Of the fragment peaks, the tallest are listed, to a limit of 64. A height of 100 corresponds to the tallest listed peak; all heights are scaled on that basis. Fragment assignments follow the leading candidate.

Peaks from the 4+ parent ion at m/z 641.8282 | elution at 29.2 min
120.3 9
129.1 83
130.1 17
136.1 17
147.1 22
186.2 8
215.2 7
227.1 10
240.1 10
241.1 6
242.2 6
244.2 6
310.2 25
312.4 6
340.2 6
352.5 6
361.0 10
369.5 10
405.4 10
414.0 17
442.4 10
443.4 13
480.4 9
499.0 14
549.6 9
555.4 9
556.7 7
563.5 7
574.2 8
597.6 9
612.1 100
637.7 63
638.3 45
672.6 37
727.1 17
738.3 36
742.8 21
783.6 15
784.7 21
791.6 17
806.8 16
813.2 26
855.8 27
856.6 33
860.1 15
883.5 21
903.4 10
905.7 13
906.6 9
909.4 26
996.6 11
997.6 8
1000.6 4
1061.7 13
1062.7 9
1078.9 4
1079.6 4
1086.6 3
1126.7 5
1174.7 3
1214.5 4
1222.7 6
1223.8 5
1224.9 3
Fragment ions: 147.1 y1; 310.2 y2; 480.4 y4; 883.5 y7; 996.6 y8; 499.0 y8²⁺; 563.5 y9²⁺; 1222.7 y10; 612.1 y10²⁺; 727.1 y12²⁺; 791.6 y13²⁺; 855.8 y14²⁺; 905.7 y15²⁺; 1061.7 y18²⁺; 443.4 b4; 556.7 b10²⁺; 784.7 b14²⁺; 1078.9 b19²⁺; 129.1 y1-H2O; 240.1 b2-H2O; 738.3 b7-NH3; 442.4 y7²⁺ or b12-H2O³⁺; 806.8 b21³⁺ or y21-H2O³⁺; 637.7 prec-H2O⁴⁺; 120.3 immonium F; 136.1 immonium Y; 997.6 y8+i; 1223.8 y10+i
Putative IDs:
  KEGKPTNVEEDDPELFKQAVYK	very high
Modified residues: none
Bonds covered: 13 of 21
From protein: DnaJ homolog subfamily C member 8 (Dnajc8, Q6NZB0)
Neutral mass: 2563.284 Da

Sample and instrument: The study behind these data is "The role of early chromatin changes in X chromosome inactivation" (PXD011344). This one is from Mus musculus. Conditions of this sample: strain: TX1072 female embryonic stem cell line or derived clone; material: embryonic stem cell nuclear extract; extract: anti-FLAG immunoprecipitation, on-bead digest. enzyme=trypsin. Instrument used: Orbitrap Fusion. Fragmentation used: HCD. Fragment m/z values are accurate only to about 0.5.